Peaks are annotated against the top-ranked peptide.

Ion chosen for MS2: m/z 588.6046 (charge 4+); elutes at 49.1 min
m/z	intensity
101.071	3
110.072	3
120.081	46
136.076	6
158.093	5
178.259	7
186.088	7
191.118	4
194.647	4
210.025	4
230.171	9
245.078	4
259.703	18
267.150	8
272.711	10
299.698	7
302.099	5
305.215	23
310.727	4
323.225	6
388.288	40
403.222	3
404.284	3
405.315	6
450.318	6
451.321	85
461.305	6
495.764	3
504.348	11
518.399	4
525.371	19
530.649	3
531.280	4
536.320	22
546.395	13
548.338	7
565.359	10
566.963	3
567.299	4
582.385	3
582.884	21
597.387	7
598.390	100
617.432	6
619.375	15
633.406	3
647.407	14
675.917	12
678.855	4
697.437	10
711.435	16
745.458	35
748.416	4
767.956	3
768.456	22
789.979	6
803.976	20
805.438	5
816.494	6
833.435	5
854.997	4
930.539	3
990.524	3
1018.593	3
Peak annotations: y1 +K[TMTpro] at 451.321, y2 +F at 598.390, y2²⁺ at 299.698, y3 +F at 745.458, y4 +A at 816.494, y5 +N at 930.539, b2 +K[TMTpro]I at 546.395, b3 +A at 617.432, b4²⁺ +K[TMTpro] at 525.371, b5²⁺ +D at 582.884, b6²⁺ +E at 647.407, b7²⁺ +G at 675.917, b8²⁺ +A at 711.435, b9²⁺ +N at 768.456, b10²⁺ +A at 803.976, b10³⁺ at 536.320, a1 at 405.315, a2 at 518.399, internal AN-CO at 158.093, internal AN at 186.088, internal DE at 245.078, internal DEG at 302.099, internal AK[TMTpro] at 504.348, internal K[TMTpro]D at 548.338, internal AK[TMTpro]D at 619.375, internal AK[TMTpro]DE at 748.416, imm. F at 120.081, intact tag at 305.215
Likeliest peptide: K[TMTpro]IAK[TMTpro]DEGANAFFK[TMTpro]
Assignment confidence: 90%
Close rivals: [TMTpro]-KIAK[TMTpro]DEGANAFFK[TMTpro] 10%
Too few site-determining ions to place the modification firmly.
Mods: a TMTpro tag on K1, a TMTpro tag on K4 and a TMTpro tag on K13
Matched intensity: 70%
Bond coverage: 11 of 12
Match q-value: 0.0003
Protein's organism: Mus musculus
Neutral mass: 2350.389 Da
Order not shown by the fragments: K1-I2

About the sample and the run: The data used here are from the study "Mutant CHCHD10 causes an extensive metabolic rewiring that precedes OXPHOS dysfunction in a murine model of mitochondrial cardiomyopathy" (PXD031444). Origin (species): Mus musculus. Experimental condition: material: heart. Digestion protease: trypsin. Instrument: Orbitrap Fusion Lumos; fragmentation: HCD.